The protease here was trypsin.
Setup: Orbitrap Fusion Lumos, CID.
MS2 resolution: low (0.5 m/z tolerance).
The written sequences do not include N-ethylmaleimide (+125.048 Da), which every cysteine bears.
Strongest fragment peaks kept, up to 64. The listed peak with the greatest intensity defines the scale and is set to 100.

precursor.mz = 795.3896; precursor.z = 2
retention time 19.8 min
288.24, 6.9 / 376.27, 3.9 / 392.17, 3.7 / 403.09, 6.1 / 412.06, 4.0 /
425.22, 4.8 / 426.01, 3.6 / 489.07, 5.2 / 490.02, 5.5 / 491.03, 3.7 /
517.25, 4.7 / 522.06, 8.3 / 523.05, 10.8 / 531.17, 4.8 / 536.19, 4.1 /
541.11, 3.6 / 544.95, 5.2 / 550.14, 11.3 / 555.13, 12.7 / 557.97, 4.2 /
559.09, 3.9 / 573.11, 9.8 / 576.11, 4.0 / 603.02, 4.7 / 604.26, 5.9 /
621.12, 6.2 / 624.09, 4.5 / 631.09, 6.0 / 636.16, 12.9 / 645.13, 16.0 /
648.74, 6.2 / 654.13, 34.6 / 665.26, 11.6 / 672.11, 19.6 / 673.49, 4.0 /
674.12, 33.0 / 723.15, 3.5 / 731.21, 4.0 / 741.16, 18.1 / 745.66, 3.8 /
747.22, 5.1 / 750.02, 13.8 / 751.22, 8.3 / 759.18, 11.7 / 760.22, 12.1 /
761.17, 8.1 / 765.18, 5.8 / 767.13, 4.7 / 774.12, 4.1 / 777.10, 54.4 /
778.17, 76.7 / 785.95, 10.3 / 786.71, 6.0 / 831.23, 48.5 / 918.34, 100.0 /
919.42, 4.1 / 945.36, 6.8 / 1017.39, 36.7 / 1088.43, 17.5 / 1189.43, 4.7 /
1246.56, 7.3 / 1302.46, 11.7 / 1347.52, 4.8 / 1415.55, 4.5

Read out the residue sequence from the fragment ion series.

The neutral mass is 1588.765 Da for the 2+ precursor at m/z 795.3896.

y ions: C-terminus first, starting mass water plus a proton (19.018):
y ion 403.09: +384.07 = a gap that could be C(+125.05) + R
y ion 531.17: +128.08 = K/Q
y ion 645.13: +113.96 = N
y ion 774.12: +128.99 = E
y ion 831.23: +57.11 = G
y ion 918.34: +87.11 = S
y ion 1017.39: +99.05 = V
y ion 1088.43: +71.04 = A
y ion 1189.43: +101.00 = T
y ion 1246.56: +57.13 = G
y ion 1347.52: +100.96 = T
MH+ exceeds the last y ion by 242.25, corresponding to a gap that could be E + L/I, or K/Q + N

We read the b series from the N-terminus, starting from a proton (1.007):
b ion 573.11: +572.10 = a gap of unknown composition
b ion 672.11: +99.00 = V
b ion 759.18: +87.07 = S
b ion 945.36: +186.18 = a gap that could be W, or A + D, or E + G, or S + V
b ion 1302.46: +357.10 = a gap that could be C(+125.05) + E
b ion 1415.55: +113.09 = L/I
Interval from the last b ion to the full peptide (MH+ less H2O): 156.21 = R

b 1302.46 plus y 403.09 differs from the neutral mass plus two protons by 114.77 = D

Reading, N- to C-terminus: [242.25 Da]TGTAVSGEN(K/Q)DLR (unresolved stretches are given as masses). Mass does not tell L from I, so L stands for either.

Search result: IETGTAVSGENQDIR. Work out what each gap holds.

242.25 Da is IE, whose residues add up to 242.127.
The whole peptide comes to 1588.769 Da, against 1588.765 measured.

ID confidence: 99%
Marked peaks: y3 at 403.09; y4 at 531.17; b6-18 at 555.13; b6 at 573.11; y5 at 645.13; b7-18 at 654.13; y13-18^2 at 665.26; b7 at 672.11; y13^2 at 674.12; a8 at 731.21; b8-18 at 741.16; b8 at 759.18; y6 at 774.12; y7 at 831.23; y8 at 918.34; y8+i at 919.42; b10 at 945.36; y9 at 1017.39; y10 at 1088.43; y11 at 1189.43; y12 at 1246.56; b13 at 1302.46; y13 at 1347.52; b14 at 1415.55